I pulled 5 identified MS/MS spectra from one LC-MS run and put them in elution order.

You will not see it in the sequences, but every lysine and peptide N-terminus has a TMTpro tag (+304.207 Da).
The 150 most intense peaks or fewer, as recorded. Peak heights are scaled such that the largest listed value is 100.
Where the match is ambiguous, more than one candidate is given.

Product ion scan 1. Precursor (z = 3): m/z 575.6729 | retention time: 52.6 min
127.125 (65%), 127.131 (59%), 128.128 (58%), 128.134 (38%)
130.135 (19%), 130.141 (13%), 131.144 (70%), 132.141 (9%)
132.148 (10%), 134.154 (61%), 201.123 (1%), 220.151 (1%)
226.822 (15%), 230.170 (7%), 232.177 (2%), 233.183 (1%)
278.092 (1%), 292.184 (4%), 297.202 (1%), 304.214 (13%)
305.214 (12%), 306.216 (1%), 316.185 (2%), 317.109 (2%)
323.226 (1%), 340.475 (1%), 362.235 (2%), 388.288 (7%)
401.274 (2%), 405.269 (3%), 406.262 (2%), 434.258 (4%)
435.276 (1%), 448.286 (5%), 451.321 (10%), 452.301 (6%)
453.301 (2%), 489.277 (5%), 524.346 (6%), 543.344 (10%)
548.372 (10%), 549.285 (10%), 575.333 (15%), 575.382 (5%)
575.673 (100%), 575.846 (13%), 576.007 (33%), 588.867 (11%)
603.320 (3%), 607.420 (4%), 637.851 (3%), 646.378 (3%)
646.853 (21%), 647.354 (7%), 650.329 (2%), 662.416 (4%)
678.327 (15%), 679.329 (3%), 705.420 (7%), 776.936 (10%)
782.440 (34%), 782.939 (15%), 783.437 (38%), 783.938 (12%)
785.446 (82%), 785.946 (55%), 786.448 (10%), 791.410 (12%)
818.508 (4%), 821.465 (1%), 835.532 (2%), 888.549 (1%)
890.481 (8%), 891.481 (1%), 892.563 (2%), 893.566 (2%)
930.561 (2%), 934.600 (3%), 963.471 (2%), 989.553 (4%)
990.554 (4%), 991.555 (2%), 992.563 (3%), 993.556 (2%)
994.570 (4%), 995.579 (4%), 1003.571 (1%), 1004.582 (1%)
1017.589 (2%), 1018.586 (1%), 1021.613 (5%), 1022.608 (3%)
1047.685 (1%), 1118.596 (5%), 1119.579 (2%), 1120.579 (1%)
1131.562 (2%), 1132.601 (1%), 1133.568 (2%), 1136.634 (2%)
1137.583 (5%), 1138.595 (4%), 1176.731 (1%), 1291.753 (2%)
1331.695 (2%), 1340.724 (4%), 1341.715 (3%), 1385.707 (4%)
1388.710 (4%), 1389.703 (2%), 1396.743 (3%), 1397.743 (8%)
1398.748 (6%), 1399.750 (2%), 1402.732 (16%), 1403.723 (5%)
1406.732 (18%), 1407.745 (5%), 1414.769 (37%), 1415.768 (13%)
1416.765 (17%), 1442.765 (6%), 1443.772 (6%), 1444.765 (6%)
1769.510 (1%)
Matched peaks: 451.321 is y1+; 607.420 is y2+; 304.214 is y2++; 835.532 is y4+; 934.600 is y5+; 1047.685 is y6+; 524.346 is y6++; 1176.731 is y7+; 588.867 is y7++; 1291.753 is y8+; 646.378 is y8++; 434.258 is b1+; 549.285 is b2+; 678.327 is b3+; 791.410 is b4+; 890.481 is b5+; 1003.571 is b6+; 1118.596 is b7+; 637.851 is b8++; 705.420 is y3-NH3+; 818.508 is y4-NH3+; 406.262 is a1+; 650.329 is a3+; 575.673 is precursor+++; 305.214 is whole tag; 127.125 is tag reporter; 127.131 is tag reporter; 128.128 is tag reporter; 128.134 is tag reporter; 130.135 is tag reporter; 130.141 is tag reporter; 131.144 is tag reporter; 132.141 is tag reporter; 132.148 is tag reporter; 134.154 is tag reporter; 306.216 is whole tag iso1; 576.007 is precursor+++ iso1; 679.329 is b3+ iso1; 891.481 is b5+ iso1; 1004.582 is b6+ iso1
Candidate: EDEIVIDRK - firm
Modifications: only the fixed ones | Mass error: +0.2 ppm | Bond coverage: 8 of 8 | Stretches of unproven order: none

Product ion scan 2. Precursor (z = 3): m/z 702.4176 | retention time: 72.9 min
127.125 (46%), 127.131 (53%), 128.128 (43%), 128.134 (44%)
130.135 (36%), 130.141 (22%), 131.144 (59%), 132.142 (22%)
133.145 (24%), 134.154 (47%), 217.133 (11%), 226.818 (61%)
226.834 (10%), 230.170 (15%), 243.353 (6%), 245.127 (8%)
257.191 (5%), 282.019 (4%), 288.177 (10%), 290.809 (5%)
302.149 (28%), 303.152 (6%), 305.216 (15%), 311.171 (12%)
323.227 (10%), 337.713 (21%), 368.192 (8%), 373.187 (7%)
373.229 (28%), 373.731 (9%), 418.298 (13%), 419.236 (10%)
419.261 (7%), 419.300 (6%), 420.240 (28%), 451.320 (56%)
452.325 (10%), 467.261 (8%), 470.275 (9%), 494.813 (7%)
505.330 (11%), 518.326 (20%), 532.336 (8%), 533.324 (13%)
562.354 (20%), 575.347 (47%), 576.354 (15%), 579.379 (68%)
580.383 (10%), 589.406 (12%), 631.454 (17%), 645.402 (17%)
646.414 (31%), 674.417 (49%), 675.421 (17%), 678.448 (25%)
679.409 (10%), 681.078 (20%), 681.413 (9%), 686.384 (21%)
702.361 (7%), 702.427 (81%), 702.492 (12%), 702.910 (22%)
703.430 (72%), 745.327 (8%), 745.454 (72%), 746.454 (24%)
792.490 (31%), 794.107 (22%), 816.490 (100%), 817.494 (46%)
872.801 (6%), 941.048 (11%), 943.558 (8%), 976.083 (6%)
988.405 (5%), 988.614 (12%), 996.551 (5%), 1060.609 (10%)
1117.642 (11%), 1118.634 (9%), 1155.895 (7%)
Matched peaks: 451.320 is y1+; 579.379 is y2+; 678.448 is y3+; 792.490 is y4+; 988.614 is y6+; 494.813 is y6++; 419.261 is b1+; 518.326 is b2+; 575.347 is b3+; 674.417 is b4+; 745.454 is b5+; 816.490 is b6+; 1060.609 is b8+; 1117.642 is b9+; 562.354 is y2-NH3+; 217.133 is internal PF-CO; 245.127 is internal PF; 302.149 is internal PFG; 311.171 is internal PVN; 368.192 is internal GPVN; 373.187 is internal APFG; 305.216 is whole tag; 127.125 is tag reporter; 127.131 is tag reporter; 128.128 is tag reporter; 128.134 is tag reporter; 130.135 is tag reporter; 130.141 is tag reporter; 131.144 is tag reporter; 132.142 is tag reporter; 133.145 is tag reporter; 134.154 is tag reporter; 303.152 is internal PFG iso1; 452.325 is y1+ iso1; 576.354 is b3+ iso1; 580.383 is y2+ iso1; 675.421 is b4+ iso1; 746.454 is b5+ iso1; 817.494 is b6+ iso1
Candidate: NVGVAAPFGPVNVQK - firm
Modifications: only the fixed ones | Mass error: +0.9 ppm | Bond coverage: 12 of 14 | Stretches of unproven order: P7-F8, P10-V11

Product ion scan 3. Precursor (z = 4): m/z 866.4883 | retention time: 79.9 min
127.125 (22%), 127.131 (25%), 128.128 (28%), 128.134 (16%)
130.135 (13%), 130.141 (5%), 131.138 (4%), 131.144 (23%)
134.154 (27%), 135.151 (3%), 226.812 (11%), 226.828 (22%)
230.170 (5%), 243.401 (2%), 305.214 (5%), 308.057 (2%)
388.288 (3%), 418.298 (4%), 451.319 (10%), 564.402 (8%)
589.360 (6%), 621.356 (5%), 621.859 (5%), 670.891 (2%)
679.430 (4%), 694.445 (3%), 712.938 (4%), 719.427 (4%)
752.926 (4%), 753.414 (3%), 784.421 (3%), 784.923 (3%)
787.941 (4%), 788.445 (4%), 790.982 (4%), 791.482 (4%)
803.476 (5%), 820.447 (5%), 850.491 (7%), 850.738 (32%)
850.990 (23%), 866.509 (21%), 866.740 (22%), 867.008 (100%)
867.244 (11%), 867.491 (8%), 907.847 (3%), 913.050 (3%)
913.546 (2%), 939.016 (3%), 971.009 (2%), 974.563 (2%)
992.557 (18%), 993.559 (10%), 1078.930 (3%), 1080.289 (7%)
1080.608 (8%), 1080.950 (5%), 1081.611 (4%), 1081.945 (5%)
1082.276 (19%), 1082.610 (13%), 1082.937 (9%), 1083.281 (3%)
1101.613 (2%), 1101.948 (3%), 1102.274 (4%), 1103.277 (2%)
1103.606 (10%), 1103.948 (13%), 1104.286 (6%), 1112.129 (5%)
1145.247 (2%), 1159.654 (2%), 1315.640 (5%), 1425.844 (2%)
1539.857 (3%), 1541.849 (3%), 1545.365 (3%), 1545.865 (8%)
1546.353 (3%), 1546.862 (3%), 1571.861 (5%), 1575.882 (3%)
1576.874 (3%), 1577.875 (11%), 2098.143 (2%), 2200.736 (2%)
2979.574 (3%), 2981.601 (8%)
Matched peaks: 451.319 is y1+; 564.402 is y2+; 679.430 is y3+; 992.557 is y6+; 712.938 is y7++; 790.982 is y9++; 913.050 is y11++; 621.356 is b5++; 784.421 is b7++; 850.491 is precursor-CH4SO++++; 305.214 is whole tag; 127.125 is tag reporter; 127.131 is tag reporter; 128.128 is tag reporter; 128.134 is tag reporter; 130.135 is tag reporter; 130.141 is tag reporter; 131.138 is tag reporter; 131.144 is tag reporter; 134.154 is tag reporter; 135.151 is tag reporter; 621.859 is b5++ iso1; 784.923 is b7++ iso1; 791.482 is y9++ iso1; 913.546 is y11++ iso1; 993.559 is y6+ iso1
Candidate: M(+15.99)ELKDYYAIMGVKPTDDLK - firm
Modifications: oxidation on M1 | Mass error: -1.6 ppm | Bond coverage: 9 of 18 | Stretches of unproven order: M1-D5, I9-M10, G11-V12, P14-D16

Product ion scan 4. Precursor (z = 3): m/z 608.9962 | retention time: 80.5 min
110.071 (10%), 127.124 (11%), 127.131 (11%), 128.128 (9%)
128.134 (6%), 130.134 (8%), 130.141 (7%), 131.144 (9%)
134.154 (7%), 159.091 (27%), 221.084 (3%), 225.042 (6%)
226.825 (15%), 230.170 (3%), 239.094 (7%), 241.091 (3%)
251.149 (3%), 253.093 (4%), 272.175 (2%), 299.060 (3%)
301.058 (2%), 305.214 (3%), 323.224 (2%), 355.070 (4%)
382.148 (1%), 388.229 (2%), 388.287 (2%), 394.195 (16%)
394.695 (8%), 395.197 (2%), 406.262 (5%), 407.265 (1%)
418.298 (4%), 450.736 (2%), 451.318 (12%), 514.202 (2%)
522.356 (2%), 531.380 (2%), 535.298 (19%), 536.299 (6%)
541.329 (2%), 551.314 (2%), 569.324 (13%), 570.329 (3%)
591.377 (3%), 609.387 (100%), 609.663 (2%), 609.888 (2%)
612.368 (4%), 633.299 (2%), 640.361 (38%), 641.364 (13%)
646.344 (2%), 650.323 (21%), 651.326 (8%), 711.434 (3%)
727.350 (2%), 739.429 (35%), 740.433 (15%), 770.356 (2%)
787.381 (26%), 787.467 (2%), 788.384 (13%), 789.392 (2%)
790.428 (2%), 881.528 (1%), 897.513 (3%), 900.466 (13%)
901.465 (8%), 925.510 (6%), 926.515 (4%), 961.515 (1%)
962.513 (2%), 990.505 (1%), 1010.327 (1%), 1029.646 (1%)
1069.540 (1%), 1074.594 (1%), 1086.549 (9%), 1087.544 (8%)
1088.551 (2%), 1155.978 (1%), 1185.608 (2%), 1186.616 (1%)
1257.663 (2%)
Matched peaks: 388.229 is y3+; 535.298 is y4+; 650.323 is y5+; 787.381 is y6+; 394.195 is y6++; 900.466 is y7+; 450.736 is y7++; 1086.549 is y8+; 1185.608 is y9+; 406.262 is b1+; 569.324 is b2+; 640.361 is b3+; 739.429 is b4+; 925.510 is b5+; 633.299 is y5-NH3+; 770.356 is y6-NH3+; 551.314 is b2-H2O+; 541.329 is a2+; 612.368 is a3+; 711.434 is a4+; 897.513 is a5+; 251.149 is internal LH; 253.093 is internal HD; 514.202 is internal HDFN; 536.299 is internal VWLH; 110.071 is imm. H; 159.091 is imm. W; 305.214 is whole tag; 127.124 is tag reporter; 127.131 is tag reporter; 128.128 is tag reporter; 128.134 is tag reporter; 130.134 is tag reporter; 130.141 is tag reporter; 131.144 is tag reporter; 134.154 is tag reporter; 394.695 is y6++ iso1; 395.197 is y6++ iso2; 407.265 is b1+ iso1; 570.329 is b2+ iso1; 641.364 is b3+ iso1; 651.326 is y5+ iso1; 740.433 is b4+ iso1; 788.384 is y6+ iso1; 789.392 is y6+ iso2; 901.465 is y7+ iso1; 926.515 is b5+ iso1; 1087.544 is y8+ iso1; 1088.551 is y8+ iso2; 1186.616 is y9+ iso1
Candidate: TYAVWLHDFNVR - firm
Modifications: only the fixed ones | Mass error: +1.3 ppm | Bond coverage: 9 of 11 | Stretches of unproven order: N10-R12

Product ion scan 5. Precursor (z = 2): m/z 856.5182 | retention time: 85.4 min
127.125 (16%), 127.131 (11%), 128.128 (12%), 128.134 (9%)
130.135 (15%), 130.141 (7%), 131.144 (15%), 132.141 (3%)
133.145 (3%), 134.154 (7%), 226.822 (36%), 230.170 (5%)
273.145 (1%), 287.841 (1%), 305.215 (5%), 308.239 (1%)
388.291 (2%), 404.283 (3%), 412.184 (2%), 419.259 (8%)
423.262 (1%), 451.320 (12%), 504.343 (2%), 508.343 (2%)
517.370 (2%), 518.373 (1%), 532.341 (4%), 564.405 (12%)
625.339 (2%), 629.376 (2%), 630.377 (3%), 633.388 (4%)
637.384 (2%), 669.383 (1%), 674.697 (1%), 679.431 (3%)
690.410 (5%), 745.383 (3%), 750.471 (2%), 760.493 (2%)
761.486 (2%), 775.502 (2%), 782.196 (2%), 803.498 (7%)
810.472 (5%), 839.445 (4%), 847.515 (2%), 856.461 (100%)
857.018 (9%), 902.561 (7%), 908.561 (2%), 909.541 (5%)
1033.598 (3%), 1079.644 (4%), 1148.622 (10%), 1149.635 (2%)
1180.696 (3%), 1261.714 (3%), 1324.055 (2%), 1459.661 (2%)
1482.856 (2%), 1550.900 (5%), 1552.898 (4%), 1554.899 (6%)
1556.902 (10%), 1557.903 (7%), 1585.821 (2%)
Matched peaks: 451.320 is y1+; 564.405 is y2+; 679.431 is y3+; 810.472 is y4+; 909.541 is y5+; 1079.644 is y7+; 1180.696 is y8+; 419.259 is b1+; 532.341 is b2+; 633.388 is b3+; 690.410 is b4+; 803.498 is b5+; 902.561 is b6+; 1033.598 is b7+; 1148.622 is b8+; 1261.714 is b9+; 504.343 is a2+; 775.502 is a5+; 847.515 is precursor-H2O++; 305.215 is whole tag; 127.125 is tag reporter; 127.131 is tag reporter; 128.128 is tag reporter; 128.134 is tag reporter; 130.135 is tag reporter; 130.141 is tag reporter; 131.144 is tag reporter; 132.141 is tag reporter; 133.145 is tag reporter; 134.154 is tag reporter
Candidate: NITGIVMDLK - firm
Modifications: only the fixed ones | Mass error: +1.1 ppm | Bond coverage: 9 of 9 | Stretches of unproven order: none

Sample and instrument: Digested with trypsin. Instrument | Orbitrap Fusion Lumos.